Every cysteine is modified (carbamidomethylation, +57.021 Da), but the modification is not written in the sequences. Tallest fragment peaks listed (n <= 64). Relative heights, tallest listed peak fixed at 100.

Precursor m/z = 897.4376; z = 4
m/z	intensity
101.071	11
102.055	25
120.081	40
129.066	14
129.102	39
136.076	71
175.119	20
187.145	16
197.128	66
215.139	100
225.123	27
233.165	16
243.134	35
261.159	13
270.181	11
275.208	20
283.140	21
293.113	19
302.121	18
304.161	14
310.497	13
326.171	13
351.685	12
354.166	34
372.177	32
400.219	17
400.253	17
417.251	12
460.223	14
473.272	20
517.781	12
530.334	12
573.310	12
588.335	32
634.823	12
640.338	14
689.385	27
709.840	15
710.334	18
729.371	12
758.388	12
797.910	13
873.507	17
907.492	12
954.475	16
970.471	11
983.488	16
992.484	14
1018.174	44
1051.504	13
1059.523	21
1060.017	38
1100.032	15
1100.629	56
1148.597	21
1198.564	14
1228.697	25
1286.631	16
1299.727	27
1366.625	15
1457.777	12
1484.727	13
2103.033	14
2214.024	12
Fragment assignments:
275.208: y_2
588.335: y_5
689.385: y_6
517.781: y_9++
1148.597: y_10
1018.174: y_27+++
243.134: b_2
372.177: b_3
129.102: y_1-H2O
473.272: y_4-H2O
225.123: b_2-H2O
354.166: b_3-H2O
102.055: a_1
215.139: a_2
283.140: int. PGQ
460.223: int. NVM[+15.9949]V
101.071: imm Q
120.081: imm F
136.076: imm Y
Leading candidate: EIEYPGQVLRFEDNFDATSNLNVM[+15.9949]VTPTDKK
ID confidence: 0.90
Other candidates: none
Mods: oxidation on M24 | Formula: C157H244N40O54S | Monoisotopic mass: 3585.7297 Da | Precursor mass error: -2.3 ppm | Share of listed intensity explained: 44% | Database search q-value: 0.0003 | Observed mass: 3585.721 Da

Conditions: Recorded for this sample: organism: Arabidopsis thaliana; strain: Col-0; material: purified chloroplasts from rosette leaves; time: about 9 weeks after sowing; medium: potting mix, short day (10 h light); extract: PreOmics iST lysis, S-trap tryptic digest. The proteins were cleaved with trypsin. Fragmentation was carried out by HCD, with Q Exactive HF as the instrument.